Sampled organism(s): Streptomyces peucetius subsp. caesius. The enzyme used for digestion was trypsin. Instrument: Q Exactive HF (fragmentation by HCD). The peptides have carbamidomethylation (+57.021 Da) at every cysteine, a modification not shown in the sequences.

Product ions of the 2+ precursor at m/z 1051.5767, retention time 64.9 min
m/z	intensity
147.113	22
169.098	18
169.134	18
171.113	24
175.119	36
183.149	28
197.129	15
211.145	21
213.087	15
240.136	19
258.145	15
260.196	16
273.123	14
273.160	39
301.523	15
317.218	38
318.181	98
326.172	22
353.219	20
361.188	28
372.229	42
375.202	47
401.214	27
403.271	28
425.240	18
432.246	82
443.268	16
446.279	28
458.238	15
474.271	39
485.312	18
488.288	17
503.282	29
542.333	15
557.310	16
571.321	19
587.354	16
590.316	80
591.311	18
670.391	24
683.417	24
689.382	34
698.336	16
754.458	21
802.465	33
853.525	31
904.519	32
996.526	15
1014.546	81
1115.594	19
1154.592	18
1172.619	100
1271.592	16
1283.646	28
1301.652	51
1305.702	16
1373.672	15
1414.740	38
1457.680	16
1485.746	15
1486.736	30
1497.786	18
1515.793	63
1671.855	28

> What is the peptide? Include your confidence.
IGFIGVTLEGTPDIVSAN[Deamidated]GIK
Assignment confidence: 99%

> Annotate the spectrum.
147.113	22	y1+
169.098	18	?
169.134	18	?
171.113	24	b2+
175.119	36	?
183.149	28	?
197.129	15	?
211.145	21	?
213.087	15	int. PD
240.136	19	int. GVT-H2O
258.145	15	int. GVT
260.196	16	y2+
273.123	14	?
273.160	39	?
301.523	15	?
317.218	38	y3+
318.181	98	b3+
326.172	22	int. PDI
353.219	20	?
361.188	28	?
372.229	42	?
375.202	47	int. GFIG
401.214	27	?
403.271	28	?
425.240	18	int. PDIV
432.246	82	y4+
443.268	16	?
446.279	28	?
458.238	15	?
474.271	39	?
485.312	18	?
488.288	17	b5+
503.282	29	y5+
542.333	15	?
557.310	16	?
571.321	19	?
587.354	16	b6+
590.316	80	y6+
591.311	18	?
670.391	24	b7-H2O+
683.417	24	?
689.382	34	y7+
698.336	16	?
754.458	21	?
802.465	33	y8+
853.525	31	?
904.519	32	?
996.526	15	y10-H2O+
1014.546	81	y10+
1115.594	19	y11+
1154.592	18	?
1172.619	100	y12+
1271.592	16	?
1283.646	28	y13-H2O+
1301.652	51	y13+
1305.702	16	?
1373.672	15	?
1414.740	38	y14+
1457.680	16	?
1485.746	15	?
1486.736	30	?
1497.786	18	y15-H2O+
1515.793	63	y15+
1671.855	28	?

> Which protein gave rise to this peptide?
Bifunctional metallophosphatase/5'-nucleotidase (OGH68_16945, A0ABY6I8I0), residues 218 to 238.

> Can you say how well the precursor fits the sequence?
The theoretical m/z is 1051.5726, which gives an error of +3.9 ppm.